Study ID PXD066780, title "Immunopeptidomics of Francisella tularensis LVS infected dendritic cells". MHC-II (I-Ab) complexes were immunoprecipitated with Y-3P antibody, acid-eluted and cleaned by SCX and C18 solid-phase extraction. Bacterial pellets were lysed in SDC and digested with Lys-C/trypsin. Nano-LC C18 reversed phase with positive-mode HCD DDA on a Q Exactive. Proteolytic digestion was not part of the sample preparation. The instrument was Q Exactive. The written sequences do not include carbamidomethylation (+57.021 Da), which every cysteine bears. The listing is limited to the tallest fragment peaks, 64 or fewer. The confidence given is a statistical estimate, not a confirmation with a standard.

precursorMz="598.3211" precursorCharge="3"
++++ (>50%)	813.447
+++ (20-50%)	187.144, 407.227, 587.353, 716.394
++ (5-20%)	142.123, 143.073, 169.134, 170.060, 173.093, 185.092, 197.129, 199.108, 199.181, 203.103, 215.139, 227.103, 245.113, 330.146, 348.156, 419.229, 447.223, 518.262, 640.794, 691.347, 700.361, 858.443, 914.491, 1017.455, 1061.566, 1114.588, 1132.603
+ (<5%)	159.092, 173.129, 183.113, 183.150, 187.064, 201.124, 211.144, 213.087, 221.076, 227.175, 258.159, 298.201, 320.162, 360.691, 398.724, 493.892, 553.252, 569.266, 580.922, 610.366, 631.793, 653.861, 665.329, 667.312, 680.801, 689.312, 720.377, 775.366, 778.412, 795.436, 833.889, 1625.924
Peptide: ITPSYVAFTPEGERLI
Estimated confidence: 90%
Molecular formula: C83H129N19O25; Calculated mass: 1791.9407 Da; Bonds covered: 7 of 15; Protein match: Endoplasmic reticulum chaperone BiP (Hspa5, P20029); Protein's organism: Mus musculus; Neutral mass: 1791.941 Da; Order not fixed by the main ion series: I1-T2, P3-V6, G12-I16
Peaks accounted for:
- y5, 587.35
- y6, 716.39
- y7, 813.45
- y7++, 407.23
- y8, 914.49
- y9, 1061.57
- y10, 1132.60
- b2, 215.14
- y2-H2O, 227.18
- y7-H2O, 795.44
- y10-H2O, 1114.59
- b2-H2O, 197.13
- a2, 187.14
- PS internal, 185.09
- TP internal, 199.11
- PE internal, 227.10
- AFT internal, 320.16
- PSY-H2O internal, 330.15
- PSY internal, 348.16
- VAFT internal, 419.23
- PSYV internal, 447.22
- PSYVA internal, 518.26
- PEGER internal, 569.27
- PSYVAF internal, 665.33